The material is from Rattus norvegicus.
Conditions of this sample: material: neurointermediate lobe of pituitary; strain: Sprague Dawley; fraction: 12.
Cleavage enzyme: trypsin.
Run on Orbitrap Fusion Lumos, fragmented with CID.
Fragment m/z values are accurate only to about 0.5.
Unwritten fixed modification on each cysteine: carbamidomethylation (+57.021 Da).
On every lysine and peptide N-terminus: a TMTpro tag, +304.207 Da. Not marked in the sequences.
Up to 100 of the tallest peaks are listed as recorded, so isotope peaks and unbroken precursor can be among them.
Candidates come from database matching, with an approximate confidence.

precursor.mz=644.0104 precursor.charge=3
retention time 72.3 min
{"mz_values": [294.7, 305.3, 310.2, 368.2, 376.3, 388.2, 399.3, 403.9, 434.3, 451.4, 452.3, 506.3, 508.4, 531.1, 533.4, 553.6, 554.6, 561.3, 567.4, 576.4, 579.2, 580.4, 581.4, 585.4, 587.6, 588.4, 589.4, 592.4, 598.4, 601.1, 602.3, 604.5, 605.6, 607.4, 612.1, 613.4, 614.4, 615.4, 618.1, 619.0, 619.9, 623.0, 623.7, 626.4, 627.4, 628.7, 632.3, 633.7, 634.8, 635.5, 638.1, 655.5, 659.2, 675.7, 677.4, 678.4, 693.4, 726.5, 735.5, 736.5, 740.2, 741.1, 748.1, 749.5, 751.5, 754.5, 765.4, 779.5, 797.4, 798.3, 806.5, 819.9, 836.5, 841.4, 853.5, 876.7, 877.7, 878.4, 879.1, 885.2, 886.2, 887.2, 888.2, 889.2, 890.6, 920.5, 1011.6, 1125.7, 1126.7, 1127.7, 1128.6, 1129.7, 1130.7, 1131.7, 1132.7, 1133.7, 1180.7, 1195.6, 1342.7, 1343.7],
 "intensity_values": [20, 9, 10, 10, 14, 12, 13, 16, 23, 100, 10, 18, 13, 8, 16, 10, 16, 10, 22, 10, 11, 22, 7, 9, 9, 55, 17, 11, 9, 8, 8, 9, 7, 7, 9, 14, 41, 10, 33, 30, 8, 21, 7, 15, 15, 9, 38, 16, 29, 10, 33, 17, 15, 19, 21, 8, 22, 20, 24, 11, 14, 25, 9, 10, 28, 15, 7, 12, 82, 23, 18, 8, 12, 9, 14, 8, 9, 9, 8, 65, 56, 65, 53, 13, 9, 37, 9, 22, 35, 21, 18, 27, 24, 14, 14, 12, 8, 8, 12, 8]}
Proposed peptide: CNFAPTEAFHK
Reliability: very high
Runners-up: -
Chemical formula: C75[13C]14H134N18[15N]4O23S | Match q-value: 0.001 | Taxon: Rattus norvegicus | Neutral mass: 1929.009 Da | Residues the ladder does not order: C1-N2, P5-E7
Peak assignments:
y1-NH3: 434.3
y1: 451.4
y1+i: 452.3
b2-H2O: 561.3
y7²⁺: 567.4
b2: 579.2
y2: 588.4
y2+i: 589.4
b8²⁺: 598.4
precursor-H2O³⁺: 638.1
b3: 726.5
y3: 735.5
y3+i: 736.5
b4: 797.4
b4+i: 798.3
y4: 806.5
b8: 1195.6
b9: 1342.7
b9+i: 1343.7